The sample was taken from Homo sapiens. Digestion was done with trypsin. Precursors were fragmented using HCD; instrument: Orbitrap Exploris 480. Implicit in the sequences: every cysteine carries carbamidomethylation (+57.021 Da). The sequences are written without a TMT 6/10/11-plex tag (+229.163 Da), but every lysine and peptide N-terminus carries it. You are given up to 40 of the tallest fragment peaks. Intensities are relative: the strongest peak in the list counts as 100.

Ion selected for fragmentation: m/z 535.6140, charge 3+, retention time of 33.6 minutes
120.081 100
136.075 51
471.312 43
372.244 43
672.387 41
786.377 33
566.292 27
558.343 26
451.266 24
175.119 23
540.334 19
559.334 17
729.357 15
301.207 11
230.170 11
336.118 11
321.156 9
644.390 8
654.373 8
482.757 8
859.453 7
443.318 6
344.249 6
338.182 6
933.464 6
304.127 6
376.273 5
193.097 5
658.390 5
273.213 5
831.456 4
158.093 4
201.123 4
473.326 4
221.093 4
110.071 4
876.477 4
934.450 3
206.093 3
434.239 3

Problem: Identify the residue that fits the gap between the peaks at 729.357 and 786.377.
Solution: The gap amounts to 57.020; the matching residue is glycine (G) at residue mass 57.021.

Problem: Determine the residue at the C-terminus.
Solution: Arginine, i.e. R.

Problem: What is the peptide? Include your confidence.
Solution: {"AAVSNFGYDLYR": 0.99}

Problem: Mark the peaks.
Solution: 120.081 F immonium; 136.075 Y immonium; 158.093 y1-NH3; 175.119 y1; 193.097 int. GY-CO; 221.093 int. GY; 230.170 tag ion; 273.213 a1; 301.207 b1; 321.156 y2-NH3; 336.118 int. GYD; 338.182 y2; 344.249 a2; 372.244 b2; 434.239 y3-NH3; 443.318 a3; 451.266 y3; 471.312 b3; 540.334 b4-H2O; 558.343 b4; 566.292 y4; 644.390 a5; 654.373 b5-H2O; 672.387 b5; 729.357 y5; 786.377 y6; 859.453 b7-NH3; 876.477 b7

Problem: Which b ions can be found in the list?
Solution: b1, b2, b3, b4, b5 and b7.

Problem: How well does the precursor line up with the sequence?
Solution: Calculated m/z 535.6139 implies an error of +0.3 ppm.